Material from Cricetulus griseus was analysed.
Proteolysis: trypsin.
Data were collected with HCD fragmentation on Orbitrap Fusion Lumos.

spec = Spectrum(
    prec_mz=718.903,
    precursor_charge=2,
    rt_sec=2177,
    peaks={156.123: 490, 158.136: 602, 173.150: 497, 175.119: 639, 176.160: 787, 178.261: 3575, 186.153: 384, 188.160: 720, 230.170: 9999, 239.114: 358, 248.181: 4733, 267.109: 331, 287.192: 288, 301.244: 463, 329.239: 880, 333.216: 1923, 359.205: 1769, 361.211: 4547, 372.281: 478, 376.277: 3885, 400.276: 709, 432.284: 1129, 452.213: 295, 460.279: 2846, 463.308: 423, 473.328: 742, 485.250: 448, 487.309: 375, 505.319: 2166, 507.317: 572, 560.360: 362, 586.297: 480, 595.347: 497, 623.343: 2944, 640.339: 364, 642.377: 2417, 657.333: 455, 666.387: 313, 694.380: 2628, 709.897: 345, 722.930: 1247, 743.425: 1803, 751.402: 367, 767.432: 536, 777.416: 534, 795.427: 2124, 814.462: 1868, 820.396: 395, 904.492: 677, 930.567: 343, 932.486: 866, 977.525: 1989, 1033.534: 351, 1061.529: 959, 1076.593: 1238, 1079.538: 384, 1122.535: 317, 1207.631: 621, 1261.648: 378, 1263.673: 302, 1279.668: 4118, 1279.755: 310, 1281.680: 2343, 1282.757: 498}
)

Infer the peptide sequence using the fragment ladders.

Precursor: m/z 718.903; charge: 2+; neutral mass: 1435.791 Da.

For the y series, read from the C-terminus and start from water plus a proton (19.018):
y1 376.277: +357.259 = K(+229.16)
y2 505.319: +129.042 = E
y3 642.377: +137.058 = H
y4 743.425: +101.048 = T
y5 814.462: +71.037 = A
y6 977.525: +163.063 = Y
y7 1076.593: +99.068 = V
Between the last y ion and the whole peptide (MH+): 360.21 = M with the terminal +229.16

The b-ion series, read from the N-terminus, with a start of 1.007 (one proton):
b1 361.211: +360.204 = M with the terminal +229.16
b2 460.279: +99.068 = V
b3 623.343: +163.064 = Y
b4 694.380: +71.037 = A
b5 795.427: +101.047 = T
b6 932.486: +137.059 = H
b7 1061.529: +129.043 = E
The whole peptide (MH+ - H2O) lies 357.26 above the last b ion, matching K(+229.16)

We match the spectrum to (+229.16)-MVYATHEK(+229.16), calculated mass 1435.790 Da.

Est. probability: 99%
Peak assignments:
- 230.170: intact tag
- 361.211: b1
- 376.277: y1
- 623.343: b3
- 460.279: b2
- 694.380: b4
- 642.377: y3
- 505.319: y2
- 795.427: b5
- 977.525: y6
- 333.216: a1
- 814.462: y5
- 743.425: y4
- 1076.593: y7
- 432.284: a2
- 1061.529: b7
- 932.486: b6
- 904.492: a6
- 767.432: a5
- 777.416: b5-18
- 595.347: a3
- 487.309: y2-18
- 239.114: int. TH
- 1033.534: a7
- 709.897: parent-18^2
- 267.109: int. HE
- 666.387: a4